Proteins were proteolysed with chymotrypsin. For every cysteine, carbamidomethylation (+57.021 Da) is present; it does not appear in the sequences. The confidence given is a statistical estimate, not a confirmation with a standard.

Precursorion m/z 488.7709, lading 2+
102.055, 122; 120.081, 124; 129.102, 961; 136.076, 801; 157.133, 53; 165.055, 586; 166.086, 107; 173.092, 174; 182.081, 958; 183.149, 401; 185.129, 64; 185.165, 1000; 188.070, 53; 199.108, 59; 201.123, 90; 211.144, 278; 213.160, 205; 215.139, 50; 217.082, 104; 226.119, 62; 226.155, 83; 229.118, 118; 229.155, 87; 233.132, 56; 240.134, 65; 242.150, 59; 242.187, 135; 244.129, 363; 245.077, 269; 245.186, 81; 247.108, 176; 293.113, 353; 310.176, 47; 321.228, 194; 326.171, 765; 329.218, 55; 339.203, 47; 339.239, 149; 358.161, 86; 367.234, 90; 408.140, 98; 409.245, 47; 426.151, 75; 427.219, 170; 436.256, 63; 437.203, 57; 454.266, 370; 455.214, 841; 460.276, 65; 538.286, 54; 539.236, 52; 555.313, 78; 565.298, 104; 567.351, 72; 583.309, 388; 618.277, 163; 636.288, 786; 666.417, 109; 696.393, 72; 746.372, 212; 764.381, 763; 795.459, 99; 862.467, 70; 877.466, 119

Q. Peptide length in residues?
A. 8 residues in total.

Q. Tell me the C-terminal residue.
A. Tyrosine (Y)

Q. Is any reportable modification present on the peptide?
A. The answer is no.

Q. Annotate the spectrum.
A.
102.055	imm. E
136.076	imm. Y
182.081	y1
185.165	a2
201.123	int(LD-CO)
211.144	b4-NH3^2+
213.160	b2
217.082	int(DE-CO)
226.155	int(KP)
229.118	int(LD)
242.187	int(LK)
245.077	int(DE)
293.113	y2-H2O
326.171	int(PLD)
339.239	int(LKP)
358.161	int(LDE)
408.140	y3-H2O
426.151	y3
454.266	int(KPLD)
455.214	int(PLDE)
539.236	y4
618.277	y5-H2O
636.288	y5
666.417	b6
746.372	y6-H2O
764.381	y6
795.459	b7
877.466	y7

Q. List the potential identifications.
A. VLKPLDEY (99%)

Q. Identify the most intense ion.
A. m/z 185.165 represents a2, namely the first 2 residues (VL), charge 1+, minus CO.

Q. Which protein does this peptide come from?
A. Uncharacterized protein Y92H12BR.3 (Y92H12BR.3, Q9BPN8), residues 258 to 265.

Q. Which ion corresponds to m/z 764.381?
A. For m/z 764.381, the assignment is y6: the last 6 residues (KPLDEY), charge 1+.

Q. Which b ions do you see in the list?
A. b2, b6 and b7.